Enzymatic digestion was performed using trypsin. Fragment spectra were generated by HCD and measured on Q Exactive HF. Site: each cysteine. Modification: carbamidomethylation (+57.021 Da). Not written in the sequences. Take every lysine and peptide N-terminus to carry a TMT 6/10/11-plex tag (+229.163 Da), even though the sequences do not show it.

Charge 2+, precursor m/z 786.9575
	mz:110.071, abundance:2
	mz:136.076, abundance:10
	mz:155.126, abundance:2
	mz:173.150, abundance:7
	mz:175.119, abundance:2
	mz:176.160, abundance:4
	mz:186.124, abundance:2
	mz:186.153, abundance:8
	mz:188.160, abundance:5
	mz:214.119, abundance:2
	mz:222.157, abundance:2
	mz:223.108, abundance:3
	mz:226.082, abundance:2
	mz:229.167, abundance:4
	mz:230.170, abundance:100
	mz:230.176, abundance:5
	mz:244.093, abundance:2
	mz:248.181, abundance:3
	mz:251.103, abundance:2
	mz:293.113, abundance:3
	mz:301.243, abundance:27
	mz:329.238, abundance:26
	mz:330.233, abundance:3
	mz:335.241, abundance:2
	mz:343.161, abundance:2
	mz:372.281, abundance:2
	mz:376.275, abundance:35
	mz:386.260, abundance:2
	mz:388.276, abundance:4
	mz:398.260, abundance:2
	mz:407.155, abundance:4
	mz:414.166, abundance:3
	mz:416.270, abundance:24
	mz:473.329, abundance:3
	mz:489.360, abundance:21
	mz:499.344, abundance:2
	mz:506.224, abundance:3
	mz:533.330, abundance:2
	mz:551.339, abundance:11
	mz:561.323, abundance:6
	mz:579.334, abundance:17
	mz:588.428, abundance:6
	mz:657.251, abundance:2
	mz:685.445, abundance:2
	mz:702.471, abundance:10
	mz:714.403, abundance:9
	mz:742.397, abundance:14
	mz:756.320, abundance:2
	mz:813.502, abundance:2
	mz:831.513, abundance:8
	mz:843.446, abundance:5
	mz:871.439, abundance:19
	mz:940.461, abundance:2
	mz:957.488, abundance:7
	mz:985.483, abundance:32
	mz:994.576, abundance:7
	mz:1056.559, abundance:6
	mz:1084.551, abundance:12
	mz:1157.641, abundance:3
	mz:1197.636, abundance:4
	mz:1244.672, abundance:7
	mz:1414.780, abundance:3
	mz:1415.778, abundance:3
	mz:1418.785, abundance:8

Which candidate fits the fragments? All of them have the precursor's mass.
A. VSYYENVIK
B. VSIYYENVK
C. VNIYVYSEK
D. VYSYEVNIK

VSYYENVIK, choice A. For the b and y ions, the match counts are 16 for A, 7 for B, 4 for C and 12 for D.

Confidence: 0.99
Explained peaks: 136.076: imm. Y, 186.124: internal NV-CO, 214.119: internal NV, 223.108: internal SY-CO, 226.082: internal EN-H2O, 230.170: cleaved tag, 244.093: internal EN, 251.103: internal SY, 293.113: internal YE, 301.243: a1, 329.238: b1, 343.161: internal ENV, 376.275: y1, 388.276: a2, 398.260: b2-H2O, 407.155: internal YEN, 414.166: internal SYY, 416.270: b2, 489.360: y2, 506.224: internal YENV, 551.339: a3, 561.323: b3-H2O, 579.334: b3, 588.428: y3, 685.445: y4-NH3, 702.471: y4, 714.403: a4, 742.397: b4, 813.502: y5-H2O, 831.513: y5, 843.446: a5, 871.439: b5, 957.488: a6, 985.483: b6, 994.576: y6, 1056.559: a7, 1084.551: b7, 1157.641: y7, 1197.636: b8, 1244.672: y8